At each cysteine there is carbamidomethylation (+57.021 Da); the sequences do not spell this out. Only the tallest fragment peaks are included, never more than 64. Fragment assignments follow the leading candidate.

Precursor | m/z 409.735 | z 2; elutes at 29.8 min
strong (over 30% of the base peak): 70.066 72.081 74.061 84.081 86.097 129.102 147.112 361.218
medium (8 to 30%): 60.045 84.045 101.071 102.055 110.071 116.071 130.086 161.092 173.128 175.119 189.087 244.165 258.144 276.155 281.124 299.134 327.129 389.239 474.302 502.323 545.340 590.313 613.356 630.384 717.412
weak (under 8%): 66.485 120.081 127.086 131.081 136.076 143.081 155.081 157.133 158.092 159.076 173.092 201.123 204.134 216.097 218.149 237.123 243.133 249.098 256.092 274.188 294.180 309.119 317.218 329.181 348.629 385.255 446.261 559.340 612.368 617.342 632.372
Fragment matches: imm S = 60.05; a1 = 74.06; imm E-H2O = 84.05; imm K-NH3 = 84.08; imm L/I = 86.10; imm Q = 101.07; imm E = 102.06; y1-H2O = 129.10; y1-NH3 = 130.09; y1 = 147.11; a2 = 161.09; b2 = 189.09; y2-H2O = 258.14; y2 = 276.16; b3-H2O = 299.13; int SQL = 329.18; y3 = 389.24; y4 = 502.32; y5-H2O = 612.37; y5-NH3 = 613.36; y5 = 630.38; y6 = 717.41
Sequences that fit:
  TSQLLEK - very high, 99%
PTMs: none | Formula: C35H63N9O13 | Calculated monoisotopic mass: 817.4545 Da | Matched intensity: 54% | Backbone bonds with an ion: 6 of 6 | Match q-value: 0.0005 | From protein: Dynactin subunit 1 (Dctn1, O08788) | Position in protein: 1155-1161 | Species: Mus musculus | Observed mass: 817.455 Da | Order taken from the database: none

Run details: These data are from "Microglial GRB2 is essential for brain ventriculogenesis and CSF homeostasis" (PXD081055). The specimen is from Mus musculus. Conditions of this sample: material: whole brain; genotype: wild type (Grb2 fl/fl control). Proteolysis: trypsin. MS instrument: Q Exactive Plus | fragmentation: HCD.